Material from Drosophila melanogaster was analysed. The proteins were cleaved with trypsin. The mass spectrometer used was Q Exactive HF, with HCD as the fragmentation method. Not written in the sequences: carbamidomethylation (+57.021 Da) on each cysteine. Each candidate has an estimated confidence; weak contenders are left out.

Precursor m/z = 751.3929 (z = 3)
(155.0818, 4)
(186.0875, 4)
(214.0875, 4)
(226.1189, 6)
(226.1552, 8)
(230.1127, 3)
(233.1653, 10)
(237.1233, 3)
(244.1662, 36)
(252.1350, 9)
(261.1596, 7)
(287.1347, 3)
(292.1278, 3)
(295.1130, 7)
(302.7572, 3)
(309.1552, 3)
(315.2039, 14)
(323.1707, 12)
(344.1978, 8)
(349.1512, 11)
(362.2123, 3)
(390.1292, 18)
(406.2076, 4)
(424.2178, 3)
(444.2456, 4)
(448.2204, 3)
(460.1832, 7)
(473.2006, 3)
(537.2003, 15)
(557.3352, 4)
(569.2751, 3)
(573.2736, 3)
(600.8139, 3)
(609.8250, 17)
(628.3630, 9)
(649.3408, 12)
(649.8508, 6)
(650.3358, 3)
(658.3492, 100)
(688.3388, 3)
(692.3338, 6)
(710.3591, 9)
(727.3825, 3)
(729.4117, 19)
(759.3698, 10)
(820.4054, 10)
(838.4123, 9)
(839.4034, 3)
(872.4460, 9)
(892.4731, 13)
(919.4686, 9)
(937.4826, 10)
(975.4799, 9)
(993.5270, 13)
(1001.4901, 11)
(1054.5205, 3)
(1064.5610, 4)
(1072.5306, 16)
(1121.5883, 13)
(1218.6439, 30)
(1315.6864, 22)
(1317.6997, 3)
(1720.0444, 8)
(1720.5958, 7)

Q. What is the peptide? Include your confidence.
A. LFTQGYQVPPGATYTAIEAPK, 99%

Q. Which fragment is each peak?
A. 244.1662: y2 +PK; 315.2039: y3 +A; 444.2456: y4 +E; 557.3352: y5 +I; 628.3630: y6 +A; 729.4117: y7 +T; 892.4731: y8 +Y; 993.5270: y9 +T; 1064.5610: y10 +A; 1121.5883: y11 +G; 1218.6439: y12 +P; 609.8250: y12^2; 1315.6864: y13 +P; 658.3492: y13^2; 261.1596: b2 +LF; 362.2123: b3 +T; 710.3591: b6 +QGY; 838.4123: b7 +Q; 937.4826: b8 +V; 226.1552: y2-18; 600.8139: y12-18^2; 649.3408: y13-18^2; 344.1978: b3-18; 692.3338: b6-18; 820.4054: b7-18; 919.4686: b8-18; 233.1653: a2; 155.0818: int PG; 186.0875: int QG; 226.1189: int PGA; 230.1127: int TQ; 252.1350: int PPG; 287.1347: int TQG; 292.1278: int YQ; 323.1707: int PPGA; 349.1512: int QGY; 424.2178: int PPGAT; 448.2204: int GYQV